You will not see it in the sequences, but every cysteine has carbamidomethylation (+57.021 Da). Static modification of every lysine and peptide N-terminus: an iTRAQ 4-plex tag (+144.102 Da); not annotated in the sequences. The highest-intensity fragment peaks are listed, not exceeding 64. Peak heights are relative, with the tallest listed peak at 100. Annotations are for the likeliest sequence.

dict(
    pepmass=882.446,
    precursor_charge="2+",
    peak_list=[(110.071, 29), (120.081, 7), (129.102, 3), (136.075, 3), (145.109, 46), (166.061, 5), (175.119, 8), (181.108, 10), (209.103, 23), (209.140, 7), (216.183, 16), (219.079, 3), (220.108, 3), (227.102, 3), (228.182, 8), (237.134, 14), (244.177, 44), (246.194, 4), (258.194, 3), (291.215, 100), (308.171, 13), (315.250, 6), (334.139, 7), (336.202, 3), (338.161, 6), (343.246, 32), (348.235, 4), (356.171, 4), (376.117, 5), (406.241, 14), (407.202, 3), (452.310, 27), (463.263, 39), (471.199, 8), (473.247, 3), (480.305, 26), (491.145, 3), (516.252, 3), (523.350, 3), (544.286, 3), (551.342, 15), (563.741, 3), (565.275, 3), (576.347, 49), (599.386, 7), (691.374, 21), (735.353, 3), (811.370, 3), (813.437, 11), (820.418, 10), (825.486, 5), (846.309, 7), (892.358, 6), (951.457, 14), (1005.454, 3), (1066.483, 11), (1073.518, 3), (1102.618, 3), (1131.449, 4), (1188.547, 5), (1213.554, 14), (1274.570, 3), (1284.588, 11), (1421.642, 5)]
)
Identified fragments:
291.22 y1 +K
406.24 y2 +D
463.26 y3 +G
576.35 y4 +L
691.37 y5 +D
820.42 y6 +E
951.46 y7 +M
1066.48 y8 +D
1213.55 y9 +F
1284.59 y10 +A
1421.64 y11 +H
244.18 b1 +V
343.25 b2 +V
480.31 b3 +H
551.34 b4 +A
813.44 b6 +FD
1073.52 b8 +ME
1188.55 b9 +D
216.18 a1
315.25 a2
452.31 a3
523.35 a4
181.11 int. HA-CO
209.10 int. HA
209.14 int. VH-CO
237.13 int. VH
308.17 int. VHA
334.14 int. AFD
356.17 int. HAF
376.12 int. DME
471.20 int. HAFD
491.15 int. DMED
110.07 Imm-H
120.08 Imm-F
145.11 intact tag
Putative peptide: VVHAFDMEDLGDK, probability 99%
PTMs: only the fixed ones | Chemical formula: C72[13C]6H122N18[15N]2O24S | Theoretical neutral mass: 1762.8804 Da | Intensity explained: 85% | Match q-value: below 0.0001 | From protein: CDGSH iron-sulfur domain-containing protein 1 (Cisd1, Q91WS0) | Location: 56-68 | Organism: Mus musculus | Observed mass: 1762.877 Da

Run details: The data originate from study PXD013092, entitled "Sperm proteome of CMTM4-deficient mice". The sample comes from Mus musculus. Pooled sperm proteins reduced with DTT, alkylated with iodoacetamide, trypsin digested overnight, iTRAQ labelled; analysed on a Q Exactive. Sample conditions: material: sperm; itraq mix: Cmtm4 knockout and wild type. For digestion, trypsin was used. Instrument of acquisition: Q Exactive.